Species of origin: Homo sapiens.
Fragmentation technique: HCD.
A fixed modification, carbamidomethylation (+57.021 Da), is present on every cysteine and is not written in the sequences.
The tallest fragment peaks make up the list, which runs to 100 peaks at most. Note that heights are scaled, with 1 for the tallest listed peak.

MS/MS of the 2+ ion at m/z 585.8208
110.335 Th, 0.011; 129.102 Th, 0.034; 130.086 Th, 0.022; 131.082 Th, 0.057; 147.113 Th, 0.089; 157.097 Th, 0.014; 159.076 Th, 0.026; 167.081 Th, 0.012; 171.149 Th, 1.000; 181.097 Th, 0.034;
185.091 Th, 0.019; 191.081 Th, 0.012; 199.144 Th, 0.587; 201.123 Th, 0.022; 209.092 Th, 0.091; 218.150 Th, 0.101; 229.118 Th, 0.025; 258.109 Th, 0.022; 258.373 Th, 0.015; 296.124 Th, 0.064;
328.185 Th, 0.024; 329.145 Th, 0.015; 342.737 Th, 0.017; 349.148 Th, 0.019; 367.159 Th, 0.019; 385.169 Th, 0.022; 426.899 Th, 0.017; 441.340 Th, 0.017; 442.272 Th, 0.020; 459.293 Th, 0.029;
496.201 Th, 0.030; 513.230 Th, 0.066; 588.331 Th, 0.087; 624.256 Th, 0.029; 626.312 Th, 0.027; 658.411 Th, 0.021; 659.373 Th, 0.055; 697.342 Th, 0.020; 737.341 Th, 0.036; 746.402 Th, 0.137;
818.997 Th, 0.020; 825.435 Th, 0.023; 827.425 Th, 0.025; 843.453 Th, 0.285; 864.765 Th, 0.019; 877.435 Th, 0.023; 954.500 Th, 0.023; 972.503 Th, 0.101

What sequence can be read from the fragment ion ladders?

The precursor's neutral mass is 1169.627 Da, given m/z 585.8208 and charge 2+.

y ions in order from the C-terminus, measured from water plus a proton (19.018):
y1 147.113: +128.095 = K
y2 218.150: +71.037 = A
y4 459.293: +241.143 = a mass that would fit L/I + Q
y5 588.331: +129.038 = E
y6 659.373: +71.042 = A
y7 746.402: +87.029 = S
y8 843.453: +97.051 = P
y9 972.503: +129.050 = E
Subtract the last y ion from the whole peptide (MH+): 198.13 = tentatively V + V

Beginning at a proton (1.007), read the b ions from the N-terminus:
b2 199.144: +198.137 = tentatively V + V
b3 328.185: +129.041 = E

Together the steps give {198.137}EPSAE{241.143}AK, with each open stretch written as its mass.

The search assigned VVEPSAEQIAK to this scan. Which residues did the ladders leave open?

The gap of 198.137 is VV, calculated 198.137.
The gap of 241.143 is QI, calculated 241.143.
Total: 1169.629 Da calculated, 1169.627 Da from the precursor.

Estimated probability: 0.99
Fragment matches: y(1) = 147.113 | y(2) = 218.150 | y(4) = 459.293 | y(5) = 588.331 | y(6) = 659.373 | y(7) = 746.402 | y(8) = 843.453 | y(9) = 972.503 | b(2) = 199.144 | b(3) = 328.185 | y(1)-H2O = 129.102 | y(1)-NH3 = 130.086 | y(2)-NH3 = 201.123 | y(4)-NH3 = 442.272 | y(8)-H2O = 825.435 | y(9)-H2O = 954.500 | a(2) = 171.149 | SA-CO internal = 131.082 | PS-CO internal = 157.097 | SA internal = 159.076 | PS-H2O internal = 167.081 | PS internal = 185.091 | VE internal = 229.118 | EQ internal = 258.109 | AEQ internal = 329.145 | EPSA internal = 385.169 | PSAEQ internal = 513.230 | PSAEQI internal = 626.312